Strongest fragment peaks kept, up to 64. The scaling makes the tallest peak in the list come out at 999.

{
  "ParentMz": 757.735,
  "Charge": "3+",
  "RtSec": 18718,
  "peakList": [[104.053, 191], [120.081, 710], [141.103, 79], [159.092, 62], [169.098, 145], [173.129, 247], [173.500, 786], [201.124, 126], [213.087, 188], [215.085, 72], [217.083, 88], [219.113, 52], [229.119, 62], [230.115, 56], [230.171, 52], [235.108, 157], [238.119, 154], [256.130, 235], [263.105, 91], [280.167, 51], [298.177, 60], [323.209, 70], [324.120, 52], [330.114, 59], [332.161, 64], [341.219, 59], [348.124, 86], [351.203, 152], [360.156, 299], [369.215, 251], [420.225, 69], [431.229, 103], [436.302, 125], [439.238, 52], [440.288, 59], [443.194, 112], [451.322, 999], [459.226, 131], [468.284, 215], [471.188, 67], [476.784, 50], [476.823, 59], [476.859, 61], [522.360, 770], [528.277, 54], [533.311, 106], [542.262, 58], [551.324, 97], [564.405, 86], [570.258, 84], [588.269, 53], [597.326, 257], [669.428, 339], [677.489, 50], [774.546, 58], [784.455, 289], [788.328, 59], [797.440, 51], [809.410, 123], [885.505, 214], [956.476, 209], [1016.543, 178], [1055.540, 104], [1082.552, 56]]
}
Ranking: {"SLPASLVEPDFVMTDFAK(tmtpro)": "confident"}
PTMs: a TMTpro tag on K18; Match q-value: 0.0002; Protein match: Ubiquitin-like modifier-activating enzyme 1 (Uba1, Q02053); Residues: 305-322; Neutral mass: 2270.183 Da; Order not fixed by the main ion series: S1-L2, S5-E8, P9-V12
Peak annotations: 104.05 is imm(M), 120.08 is imm(F), 141.10 is int. PA-CO, 169.10 is int. PA, 173.13 is a2, 201.12 is b2, 213.09 is int. PD, 217.08 is int. TD, 219.11 is int. FA, 229.12 is int. VE, 235.11 is int. DF-CO, 238.12 is int. PAS-H2O, 256.13 is int. PAS, 263.11 is int. DF, 280.17 is b3-H2O, 298.18 is b3, 330.11 is int. MTD-H2O, 341.22 is a4, 348.12 is int. MTD, 351.20 is b4-H2O, 360.16 is int. PDF, 369.22 is b4, 451.32 is y1, 459.23 is int. PDFV, 468.28 is int. PASLV, 522.36 is y2, 551.32 is b6-H2O, 597.33 is int. PASLVE, 669.43 is y3, 784.46 is y4, 797.44 is b8, 885.51 is y5, 1016.54 is y6

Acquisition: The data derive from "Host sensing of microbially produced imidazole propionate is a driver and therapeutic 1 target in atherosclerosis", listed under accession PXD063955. The sample was sourced from Mus musculus. The peptides come from proteins digested with trypsin. Acquired on Orbitrap Fusion with HCD.